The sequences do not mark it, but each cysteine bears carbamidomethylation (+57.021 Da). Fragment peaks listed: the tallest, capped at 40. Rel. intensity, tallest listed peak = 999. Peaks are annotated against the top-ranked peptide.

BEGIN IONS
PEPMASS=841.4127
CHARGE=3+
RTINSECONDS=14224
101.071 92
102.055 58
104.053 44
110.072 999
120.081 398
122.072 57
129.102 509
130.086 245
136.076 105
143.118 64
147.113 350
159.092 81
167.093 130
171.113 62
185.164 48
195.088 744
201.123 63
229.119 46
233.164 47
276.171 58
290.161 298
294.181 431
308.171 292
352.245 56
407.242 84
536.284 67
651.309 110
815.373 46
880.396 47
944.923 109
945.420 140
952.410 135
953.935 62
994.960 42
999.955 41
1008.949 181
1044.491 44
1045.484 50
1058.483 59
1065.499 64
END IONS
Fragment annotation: 101.071: imm(Q) | 102.055: imm(E) | 104.053: imm(M) | 110.072: imm(H) | 120.081: imm(F) | 129.102: y1-H2O | 130.086: y1-NH3 | 143.118: internal-GI-CO | 147.113: y1 | 159.092: imm(W) | 167.093: a2 | 171.113: internal-GI | 195.088: b2 | 201.123: internal-VE-CO | 229.119: internal-VE | 276.171: y2-H2O | 290.161: b3-H2O | 294.181: y2 | 308.171: b3 | 407.242: b4 | 536.284: b5 | 651.309: b6 | 880.396: b14^2 | 944.923: b15^2 | 945.420: b15^2 M+1 | 952.410: b8 | 1008.949: b16^2 | 1058.483: b17^2 | 1065.499: b9
Proposed peptides:
* HGIVEDWDLMERFMEQVIFK | 99%
Chemical formula: C115H172N28O32S2 | Matched intensity: 91% | Backbone bonds with an ion: 13 of 19 | Source protein: Actin-related protein 3 (ACTR3, P61158) | Protein positions: 80-99 | Observed mass: 2521.216 Da | Residues the ladder does not order: H1-G2, W7-D8, M10-M14

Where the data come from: organism=Homo sapiens. Experimental condition: material: peripheral blood mononuclear cells; treatment: inflammatory stimulation; extract: nuclear proteins; method: Q Exactive LC-MS/MS. Protease for the digest: trypsin. The data were collected using HCD fragmentation.